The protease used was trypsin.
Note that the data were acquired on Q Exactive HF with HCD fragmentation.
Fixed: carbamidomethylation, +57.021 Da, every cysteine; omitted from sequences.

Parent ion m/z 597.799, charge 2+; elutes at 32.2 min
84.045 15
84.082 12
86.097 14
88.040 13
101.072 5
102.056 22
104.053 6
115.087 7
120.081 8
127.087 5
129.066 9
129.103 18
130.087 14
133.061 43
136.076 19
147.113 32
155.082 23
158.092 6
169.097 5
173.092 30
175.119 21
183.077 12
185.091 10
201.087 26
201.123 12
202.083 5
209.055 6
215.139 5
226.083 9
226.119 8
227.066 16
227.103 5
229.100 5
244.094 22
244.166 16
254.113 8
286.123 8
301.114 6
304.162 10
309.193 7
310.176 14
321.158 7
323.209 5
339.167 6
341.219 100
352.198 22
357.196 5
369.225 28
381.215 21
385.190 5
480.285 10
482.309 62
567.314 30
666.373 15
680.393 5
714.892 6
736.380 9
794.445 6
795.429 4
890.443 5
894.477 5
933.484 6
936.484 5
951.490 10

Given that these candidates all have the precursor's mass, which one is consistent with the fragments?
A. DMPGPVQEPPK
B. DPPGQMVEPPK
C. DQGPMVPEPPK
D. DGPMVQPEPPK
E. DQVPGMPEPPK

Answer: C

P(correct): 99%
Fragment assignments: 147.113 = y(1); 244.166 = y(2); 341.219 = y(3); 567.314 = y(5); 894.477 = y(8); 951.490 = y(9); 244.094 = b(2); 301.114 = b(3); 129.103 = y(1)-H2O; 130.087 = y(1)-NH3; 323.209 = y(3)-H2O; 933.484 = y(9)-H2O; 226.083 = b(2)-H2O; 227.066 = b(2)-NH3; 88.040 = a(1); 286.123 = int. GPM; 385.190 = int. GPMV; 84.045 = imm. E-H2O; 84.082 = imm. K-NH3; 101.072 = imm. Q; 102.056 = imm. E; 104.053 = imm. M